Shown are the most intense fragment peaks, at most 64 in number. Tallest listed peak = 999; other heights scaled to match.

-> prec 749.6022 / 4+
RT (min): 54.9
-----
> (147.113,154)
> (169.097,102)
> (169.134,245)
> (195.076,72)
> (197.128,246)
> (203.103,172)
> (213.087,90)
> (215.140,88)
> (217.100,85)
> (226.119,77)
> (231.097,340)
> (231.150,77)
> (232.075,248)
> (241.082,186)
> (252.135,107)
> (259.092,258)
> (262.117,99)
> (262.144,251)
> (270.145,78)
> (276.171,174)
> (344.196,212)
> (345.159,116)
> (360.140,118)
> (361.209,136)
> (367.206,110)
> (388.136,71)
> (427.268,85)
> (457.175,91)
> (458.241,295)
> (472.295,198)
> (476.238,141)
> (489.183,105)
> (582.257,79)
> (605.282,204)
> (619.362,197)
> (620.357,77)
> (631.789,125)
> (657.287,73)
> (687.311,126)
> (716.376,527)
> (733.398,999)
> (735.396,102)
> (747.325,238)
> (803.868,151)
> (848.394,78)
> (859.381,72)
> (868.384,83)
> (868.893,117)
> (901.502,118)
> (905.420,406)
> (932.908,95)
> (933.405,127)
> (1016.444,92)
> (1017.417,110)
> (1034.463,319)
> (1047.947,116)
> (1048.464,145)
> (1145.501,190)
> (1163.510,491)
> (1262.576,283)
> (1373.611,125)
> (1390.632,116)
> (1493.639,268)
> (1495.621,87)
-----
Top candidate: KFPVFNPATEEELCQVEEGDKEDVDK (very strong)
Modified residues: none; Molecular formula: C130H199N31O48S; Mass error: -0.3 ppm; Explained intensity: 90%; Backbone bonds with an ion: 20 of 25; Protein match: Aldehyde dehydrogenase 1A1 (ALDH1A1, P00352); Position in protein: 37-62; Species: Homo sapiens; Residues whose order the peaks leave open: K1-F2, P3-V4, P7-A8, T9-E10, D20-K21
Explained peaks: 147.113 [y1], 169.097 [int. PA], 169.134 [int. PV-CO], 197.128 [int. PV], 203.103 [int. TE-CO], 213.087 [int. TE-H2O], 217.100 [int. LC], 231.097 [int. TE], 232.075 [int. CQ], 241.082 [int. EE-H2O], 252.135 [int. PAT-H2O], 259.092 [int. EE], 262.117 [int. FN], 262.144 [y2], 270.145 [int. PAT], 276.171 [b2], 344.196 [int. FPV], 345.159 [int. LCQ], 360.140 [int. TEE], 361.209 [y3], 367.206 [b6 2+], 388.136 [int. EEE], 458.241 [int. PVFN], 472.295 [b4], 476.238 [y4], 489.183 [int. TEEE], 582.257 [y10 2+], 605.282 [y5], 619.362 [b5], 631.789 [y11 2+], 687.311 [y12-NH3 2+], 716.376 [b6-NH3], 733.398 [b6], 747.325 [y13 2+], 803.868 [y14 2+], 848.394 [y7], 859.381 [y15-H2O 2+], 868.384 [y15 2+], 868.893 [y15 2+ iso1], 901.502 [b8], 905.420 [y8], 932.908 [y16 2+], 933.405 [y16 2+ iso1], 1016.444 [y9-H2O], 1034.463 [y9], 1047.947 [y18 2+], 1145.501 [y10-H2O], 1163.510 [y10], 1262.576 [y11], 1373.611 [y12-NH3], 1390.632 [y12], 1493.639 [y13]

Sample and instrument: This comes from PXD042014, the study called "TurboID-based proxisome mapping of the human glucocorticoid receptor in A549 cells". Taxon: Homo sapiens. Experimental condition: strain: A549; material: cells; extract: streptavidin pull-down of biotinylated proteins. The protease used was trypsin. Mass spectrometer: Q Exactive HF. Fragmentation method: HCD.